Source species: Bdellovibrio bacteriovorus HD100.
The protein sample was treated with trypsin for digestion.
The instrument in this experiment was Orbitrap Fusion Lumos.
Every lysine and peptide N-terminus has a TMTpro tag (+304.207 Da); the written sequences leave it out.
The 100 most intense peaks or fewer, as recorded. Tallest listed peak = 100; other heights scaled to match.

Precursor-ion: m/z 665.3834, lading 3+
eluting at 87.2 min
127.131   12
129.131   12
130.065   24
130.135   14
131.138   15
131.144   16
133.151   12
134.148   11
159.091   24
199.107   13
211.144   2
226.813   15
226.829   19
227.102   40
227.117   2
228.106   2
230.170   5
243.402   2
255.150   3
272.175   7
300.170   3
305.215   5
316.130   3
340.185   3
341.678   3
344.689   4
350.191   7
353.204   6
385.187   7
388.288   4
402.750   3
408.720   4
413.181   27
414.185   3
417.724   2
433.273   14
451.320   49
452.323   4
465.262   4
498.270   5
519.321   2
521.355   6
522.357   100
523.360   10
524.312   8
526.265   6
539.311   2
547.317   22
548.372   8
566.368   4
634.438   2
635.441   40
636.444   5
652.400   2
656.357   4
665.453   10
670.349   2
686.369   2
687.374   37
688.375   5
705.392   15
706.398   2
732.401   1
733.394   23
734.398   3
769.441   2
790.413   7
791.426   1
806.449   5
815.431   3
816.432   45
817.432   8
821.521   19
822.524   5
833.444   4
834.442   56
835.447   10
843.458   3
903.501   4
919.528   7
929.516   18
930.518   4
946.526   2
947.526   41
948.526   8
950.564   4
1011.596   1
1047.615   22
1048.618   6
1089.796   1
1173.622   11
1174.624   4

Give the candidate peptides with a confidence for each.
QNWTIPEWLAK
Confidence: 0.99

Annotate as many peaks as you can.
451.320: y1
522.357: y2
635.441: y3
821.521: y4
950.564: y5
1047.615: y6
524.312: y6²⁺
433.273: b1
547.317: b2
733.394: b3
834.442: b4
947.526: b5
1173.622: b7
402.750: y4-NH3²⁺
816.432: b4-H2O
929.516: b5-H2O
519.321: a2
806.449: a4
919.528: a5
199.107: internal PE-CO
211.144: internal IP
227.102: internal PE
272.175: internal WL-CO
300.170: internal WL
316.130: internal EW
340.185: internal IPE
413.181: internal PEW
498.270: internal WTIP
526.265: internal IPEW
159.091: imm(W)
305.215: tag ion
127.131: tag reporter
129.131: tag reporter
130.135: tag reporter
131.138: tag reporter
131.144: tag reporter
133.151: tag reporter
134.148: tag reporter
228.106: internal PE isotope
414.185: internal PEW isotope
452.323: y1 isotope
523.360: y2 isotope
636.444: y3 isotope
734.398: b3 isotope
817.432: b4-H2O isotope
822.524: y4 isotope
835.447: b4 isotope
930.518: b5-H2O isotope
948.526: b5 isotope
1048.618: y6 isotope
1174.624: b7 isotope

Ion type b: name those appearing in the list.
b1, b2, b3, b4, b5 and b7.

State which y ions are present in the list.
y1, y2, y3, y4, y5 and y6.